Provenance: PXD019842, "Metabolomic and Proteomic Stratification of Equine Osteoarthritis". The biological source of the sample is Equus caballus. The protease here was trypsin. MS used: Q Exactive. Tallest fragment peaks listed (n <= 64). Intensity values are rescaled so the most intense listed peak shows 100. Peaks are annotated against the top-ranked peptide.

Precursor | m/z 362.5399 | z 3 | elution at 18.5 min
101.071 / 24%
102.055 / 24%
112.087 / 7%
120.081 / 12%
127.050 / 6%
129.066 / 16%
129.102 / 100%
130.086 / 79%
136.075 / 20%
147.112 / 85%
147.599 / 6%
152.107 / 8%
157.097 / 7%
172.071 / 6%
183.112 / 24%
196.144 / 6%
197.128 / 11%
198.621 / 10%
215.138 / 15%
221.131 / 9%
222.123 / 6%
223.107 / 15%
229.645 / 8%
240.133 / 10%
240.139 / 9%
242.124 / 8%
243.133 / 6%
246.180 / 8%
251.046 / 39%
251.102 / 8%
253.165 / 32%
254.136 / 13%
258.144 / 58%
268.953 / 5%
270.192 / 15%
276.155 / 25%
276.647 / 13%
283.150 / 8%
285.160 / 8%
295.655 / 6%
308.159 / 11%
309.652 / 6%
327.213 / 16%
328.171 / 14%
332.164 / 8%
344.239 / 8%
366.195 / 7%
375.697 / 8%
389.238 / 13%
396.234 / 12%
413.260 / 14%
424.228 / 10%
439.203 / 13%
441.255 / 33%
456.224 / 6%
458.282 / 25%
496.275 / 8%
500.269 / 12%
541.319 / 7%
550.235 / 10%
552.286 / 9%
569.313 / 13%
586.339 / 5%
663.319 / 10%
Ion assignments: 101.071 is immonium Q | 102.055 is immonium E | 112.087 is immonium R-17 | 129.102 is y_1-18 | 130.086 is y_1-17 | 147.112 is y_1 | 172.071 is internal GN | 215.138 is internal LE-28 | 221.131 is b_4(2+) | 243.133 is internal LE | 253.165 is b_2-17 | 258.144 is y_2-18 | 270.192 is b_2 | 276.155 is y_2 | 276.647 is b_5-17(2+) | 285.160 is b_5(2+) | 327.213 is b_3 | 328.171 is internal RGN | 389.238 is y_3 | 413.260 is a_4 | 424.228 is b_4-17 | 441.255 is b_4 | 500.269 is y_4-17 | 541.319 is a_5 | 552.286 is b_5-17 | 569.313 is b_5
Candidate sequences:
- IRGNQQLEK - 0.99
Elemental formula: C45H80N16O15
Monoisotopic mass: 1084.5989 Da
Matched intensity: 61%
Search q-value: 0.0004
Source protein: IQ motif containing GTPase activating protein 2 (IQGAP2, F6V6L8)
Residues: 814-822
Residues whose order the peaks leave open: I1-R2